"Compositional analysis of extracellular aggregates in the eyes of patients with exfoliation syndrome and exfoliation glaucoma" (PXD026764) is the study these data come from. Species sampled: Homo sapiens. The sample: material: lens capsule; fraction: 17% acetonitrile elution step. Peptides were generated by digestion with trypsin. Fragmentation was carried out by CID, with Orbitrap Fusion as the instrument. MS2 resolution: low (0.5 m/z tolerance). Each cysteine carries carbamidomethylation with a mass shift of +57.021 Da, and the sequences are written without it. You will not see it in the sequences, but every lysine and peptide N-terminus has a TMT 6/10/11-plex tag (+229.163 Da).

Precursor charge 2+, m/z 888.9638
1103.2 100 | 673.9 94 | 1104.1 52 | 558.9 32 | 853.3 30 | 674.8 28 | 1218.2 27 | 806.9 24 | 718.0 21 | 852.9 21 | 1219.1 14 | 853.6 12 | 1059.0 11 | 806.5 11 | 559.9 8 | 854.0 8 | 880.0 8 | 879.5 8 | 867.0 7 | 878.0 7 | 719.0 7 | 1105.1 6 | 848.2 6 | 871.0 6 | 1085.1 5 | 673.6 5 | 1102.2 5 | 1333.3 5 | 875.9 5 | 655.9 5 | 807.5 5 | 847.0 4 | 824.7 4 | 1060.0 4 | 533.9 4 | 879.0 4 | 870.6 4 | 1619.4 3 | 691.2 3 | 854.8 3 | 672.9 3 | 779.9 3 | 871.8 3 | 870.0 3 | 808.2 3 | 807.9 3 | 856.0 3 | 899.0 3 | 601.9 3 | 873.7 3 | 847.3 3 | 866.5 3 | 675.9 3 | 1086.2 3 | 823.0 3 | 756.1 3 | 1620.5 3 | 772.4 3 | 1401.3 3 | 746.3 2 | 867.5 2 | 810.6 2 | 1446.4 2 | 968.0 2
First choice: TIDDPQCPSGTK 98%
Mods: only the fixed ones | Share of listed intensity explained: 65% | Protein match: Collagen alpha-1(IV) chain (COL4A1, P02462) | Protein's organism: Homo sapiens | Precursor neutral mass: 1775.913 Da | Termini: one end was not made by the enzyme | Order not fixed by the main ion series: P5-Q6, P8-S9, G10-T11
Ion assignments: 533.9 = y3 | 718.0 = y5 | 878.0 = y6 | 1103.2 = y8 | 1218.2 = y9 | 1333.3 = y10 | 1446.4 = y11 | 558.9 = b3 | 673.9 = b4 | 899.0 = b6 | 1059.0 = b7 | 1401.3 = b11 | 1085.1 = y8-H2O | 655.9 = b4-H2O | 871.0 = a6 | 559.9 = b3 isotope | 674.8 = b4 isotope | 719.0 = y5 isotope | 879.0 = y6 isotope | 1060.0 = b7 isotope | 1104.1 = y8 isotope | 1219.1 = y9 isotope